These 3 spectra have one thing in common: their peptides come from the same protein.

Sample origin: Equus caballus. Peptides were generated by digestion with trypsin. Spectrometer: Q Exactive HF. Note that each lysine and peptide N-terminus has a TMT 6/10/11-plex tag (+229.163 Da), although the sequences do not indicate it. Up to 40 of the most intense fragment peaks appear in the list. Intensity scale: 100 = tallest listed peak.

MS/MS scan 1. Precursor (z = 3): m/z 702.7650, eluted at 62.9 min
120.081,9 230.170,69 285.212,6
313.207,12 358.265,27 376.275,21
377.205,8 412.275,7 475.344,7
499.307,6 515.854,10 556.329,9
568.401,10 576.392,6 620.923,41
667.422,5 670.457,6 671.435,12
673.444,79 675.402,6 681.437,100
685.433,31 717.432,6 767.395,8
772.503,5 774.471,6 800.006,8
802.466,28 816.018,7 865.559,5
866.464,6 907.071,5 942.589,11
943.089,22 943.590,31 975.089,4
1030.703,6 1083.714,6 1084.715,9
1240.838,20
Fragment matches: 376.28 [y1] | 475.34 [y2] | 576.39 [y3] | 673.44 [y4] | 1030.70 [y5] | 515.85 [y5²⁺] | 1240.84 [y7] | 620.92 [y7²⁺] | 670.46 [y8²⁺] | 772.50 [y10²⁺] | 816.02 [y11²⁺] | 865.56 [y12²⁺] | 377.21 [b1] | 767.40 [b5] | 866.46 [b6] | 717.43 [b9²⁺] | 358.27 [y1-H2O] | 412.28 [b2-CH4SO] | 499.31 [b3-CH4SO] | 556.33 [b4-CH4SO] | 802.47 [b6-CH4SO] | 681.44 [precursor-CH4SO³⁺] | 568.40 [int. PLK] | 120.08 [imm(F)] | 230.17 [intact tag]
First choice: M[Oxidation]VSGFVPLKPTVK - 99%

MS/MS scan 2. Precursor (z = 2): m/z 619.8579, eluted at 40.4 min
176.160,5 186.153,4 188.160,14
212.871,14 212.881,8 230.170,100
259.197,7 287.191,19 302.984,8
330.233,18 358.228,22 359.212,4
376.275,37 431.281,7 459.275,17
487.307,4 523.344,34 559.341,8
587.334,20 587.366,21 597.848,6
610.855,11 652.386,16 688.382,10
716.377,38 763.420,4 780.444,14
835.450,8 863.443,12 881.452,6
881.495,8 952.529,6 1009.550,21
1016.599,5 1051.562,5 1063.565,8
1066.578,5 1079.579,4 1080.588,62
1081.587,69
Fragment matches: 376.28 [y1] | 523.34 [y2] | 652.39 [y3] | 780.44 [y4] | 881.50 [y5] | 952.53 [y6] | 287.19 [b1] | 358.23 [b2] | 459.28 [b3] | 587.33 [b4] | 716.38 [b5] | 863.44 [b6] | 763.42 [y4-NH3] | 259.20 [a1] | 330.23 [a2] | 431.28 [a3] | 559.34 [a4] | 688.38 [a5] | 835.45 [a6] | 610.86 [precursor-H2O²⁺] | 230.17 [intact tag]
First choice: GATQEFK - 99%

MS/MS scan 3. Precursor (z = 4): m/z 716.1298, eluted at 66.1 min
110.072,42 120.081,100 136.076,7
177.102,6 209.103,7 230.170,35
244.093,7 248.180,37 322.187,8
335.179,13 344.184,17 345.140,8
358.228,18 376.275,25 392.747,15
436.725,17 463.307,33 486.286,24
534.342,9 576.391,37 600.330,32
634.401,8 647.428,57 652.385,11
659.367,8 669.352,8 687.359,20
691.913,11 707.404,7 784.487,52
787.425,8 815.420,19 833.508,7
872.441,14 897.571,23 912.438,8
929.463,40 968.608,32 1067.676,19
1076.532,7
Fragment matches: 376.28 [y1] | 463.31 [y2] | 576.39 [y3] | 647.43 [y4] | 784.49 [y5] | 392.75 [y5²⁺] | 897.57 [y6] | 968.61 [y7] | 1067.68 [y8] | 534.34 [y8²⁺] | 634.40 [y10²⁺] | 691.91 [y11²⁺] | 358.23 [b1] | 486.29 [b2] | 600.33 [b3] | 687.36 [b4] | 815.42 [b5] | 872.44 [b6] | 929.46 [b7] | 1076.53 [b8] | 669.35 [b4-H2O] | 912.44 [b7-NH3] | 659.37 [a4] | 787.43 [a5] | 209.10 [int. HA] | 244.09 [int. QD] | 322.19 [int. ALH] | 345.14 [int. TQD] | 110.07 [imm(H)] | 120.08 [imm(F)] | 230.17 [intact tag]
First choice: QQNSQGGFSSTQDTVVALHALSK - 99%

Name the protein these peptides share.
Alpha-2-macroglobulin (A2M, F6RI47).

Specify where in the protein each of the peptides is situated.
GATQEFK (109-115), QQNSQGGFSSTQDTVVALHALSK (1244-1266), MVSGFVPLKPTVK (1387-1399).

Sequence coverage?
They cover 3% of the protein, 43 of its 1476 residues.